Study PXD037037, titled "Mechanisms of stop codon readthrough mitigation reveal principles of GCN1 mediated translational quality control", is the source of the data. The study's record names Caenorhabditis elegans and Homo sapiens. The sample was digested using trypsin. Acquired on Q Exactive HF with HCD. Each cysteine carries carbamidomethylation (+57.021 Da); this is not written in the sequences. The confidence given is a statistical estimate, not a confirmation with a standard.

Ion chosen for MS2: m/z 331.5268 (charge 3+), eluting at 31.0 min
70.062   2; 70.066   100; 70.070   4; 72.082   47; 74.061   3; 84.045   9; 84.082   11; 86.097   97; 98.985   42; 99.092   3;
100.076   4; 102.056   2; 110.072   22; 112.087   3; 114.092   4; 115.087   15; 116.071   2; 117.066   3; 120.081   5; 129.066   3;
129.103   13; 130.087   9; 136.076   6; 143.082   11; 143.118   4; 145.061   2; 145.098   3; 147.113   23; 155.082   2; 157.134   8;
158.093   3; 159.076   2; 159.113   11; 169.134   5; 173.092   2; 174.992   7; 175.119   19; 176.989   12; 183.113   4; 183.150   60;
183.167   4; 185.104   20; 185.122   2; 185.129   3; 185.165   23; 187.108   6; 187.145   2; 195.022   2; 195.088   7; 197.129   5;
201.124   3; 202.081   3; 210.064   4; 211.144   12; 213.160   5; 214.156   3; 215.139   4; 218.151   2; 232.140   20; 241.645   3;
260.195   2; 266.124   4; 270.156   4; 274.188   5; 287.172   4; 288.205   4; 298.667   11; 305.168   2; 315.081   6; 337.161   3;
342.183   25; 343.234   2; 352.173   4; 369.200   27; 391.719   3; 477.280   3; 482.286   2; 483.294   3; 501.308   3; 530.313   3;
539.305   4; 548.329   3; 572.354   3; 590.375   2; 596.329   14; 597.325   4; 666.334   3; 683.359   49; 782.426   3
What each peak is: 70.066 -> imm P | 86.097 -> imm L/I | 183.150 -> a2 | 683.359 -> y7 | 72.082 -> imm V | 369.200 -> y3 | 342.183 -> y7 2+ | 185.165 -> int. IV-CO | 110.072 -> imm H | 185.104 -> y3 2+ | 232.140 -> y2 | 175.119 -> y1 | 596.329 -> y6 | 211.144 -> b2 | 298.667 -> y6 2+ | 159.113 -> int. VS-CO | 195.088 -> int. HG | 187.108 -> int. VS | 213.160 -> int. IV | 270.156 -> y5 2+ | 539.305 -> y5 | 352.173 -> y3-NH3 | 158.093 -> y1-NH3 | 782.426 -> y8 | 241.645 -> y4 2+ | 391.719 -> y8 2+ | 666.334 -> y7-NH3 | 112.087 -> imm R-NH3 | 202.081 -> int. SGG | 117.066 -> int. SG-CO | 482.286 -> y4 | 145.061 -> int. SG
Best hit: PIVSGGIHGR
Confidence: very high, 99%
Chemical formula: C43H73N15O12 | Error: +2.3 ppm | Matched intensity: 66% | Bond coverage: 8 of 9 | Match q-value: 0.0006 | Protein: Glutamate dehydrogenase (gdh-1, Q23621) | Location: 237-246 | Taxon: Caenorhabditis elegans